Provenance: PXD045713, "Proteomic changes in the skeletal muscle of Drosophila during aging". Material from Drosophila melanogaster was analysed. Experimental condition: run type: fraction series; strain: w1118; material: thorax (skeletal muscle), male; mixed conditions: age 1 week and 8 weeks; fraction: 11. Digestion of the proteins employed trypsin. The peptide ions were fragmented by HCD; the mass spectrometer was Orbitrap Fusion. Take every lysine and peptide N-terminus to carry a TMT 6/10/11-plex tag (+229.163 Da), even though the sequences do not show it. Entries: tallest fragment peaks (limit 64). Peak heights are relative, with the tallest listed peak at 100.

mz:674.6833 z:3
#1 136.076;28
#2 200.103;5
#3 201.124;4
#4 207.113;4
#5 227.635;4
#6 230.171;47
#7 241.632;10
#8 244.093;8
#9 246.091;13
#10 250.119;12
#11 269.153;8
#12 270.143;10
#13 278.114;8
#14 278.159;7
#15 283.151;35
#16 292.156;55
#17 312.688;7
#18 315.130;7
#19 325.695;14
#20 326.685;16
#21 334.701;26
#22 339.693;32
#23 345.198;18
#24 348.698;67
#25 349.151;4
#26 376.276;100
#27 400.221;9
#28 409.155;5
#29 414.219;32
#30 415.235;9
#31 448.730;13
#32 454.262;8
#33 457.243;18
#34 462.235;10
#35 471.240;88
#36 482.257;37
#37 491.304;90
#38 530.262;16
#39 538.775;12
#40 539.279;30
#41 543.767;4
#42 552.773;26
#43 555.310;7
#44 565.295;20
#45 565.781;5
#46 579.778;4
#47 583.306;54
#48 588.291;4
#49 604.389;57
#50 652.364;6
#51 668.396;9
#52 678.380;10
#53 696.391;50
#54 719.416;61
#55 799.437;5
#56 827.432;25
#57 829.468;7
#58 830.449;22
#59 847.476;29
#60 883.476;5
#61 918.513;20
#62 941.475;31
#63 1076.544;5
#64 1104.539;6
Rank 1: DHTLMNYAQDIDK
Match confidence: confident
Molecular formula: C82[13C]8H142N20[15N]2O28S | Mass error: -0.6 ppm | Explained intensity: 85% | Order not shown by the fragments: none
Peak identities: 136.076 -> Imm-Y | 200.103 -> AQ internal | 230.171 -> tag ion | 241.632 -> b2++ | 244.093 -> QD internal | 246.091 -> MN internal | 250.119 -> NY-CO internal | 278.114 -> NY internal | 283.151 -> b3-H2O++ | 292.156 -> b3++ | 315.130 -> AQD internal | 339.693 -> b4-H2O++ | 345.198 -> b1 | 348.698 -> b4++ | 349.151 -> NYA internal | 376.276 -> y1 | 409.155 -> MNY internal | 414.219 -> b5++ | 415.235 -> y5-H2O++ | 454.262 -> a2 | 462.235 -> b6-H2O++ | 471.240 -> b6++ | 482.257 -> b2 | 491.304 -> y2 | 543.767 -> b7-H2O++ | 552.773 -> b7++ | 555.310 -> a3 | 565.295 -> b3-H2O | 579.778 -> b8-NH3++ | 583.306 -> b3 | 588.291 -> b8++ | 604.389 -> y3 | 668.396 -> a4 | 678.380 -> b4-H2O | 696.391 -> b4 | 719.416 -> y4 | 799.437 -> a5 | 827.432 -> b5 | 829.468 -> y5-H2O | 830.449 -> y5-NH3 | 847.476 -> y5 | 918.513 -> y6 | 941.475 -> b6 | 1076.544 -> a7 | 1104.539 -> b7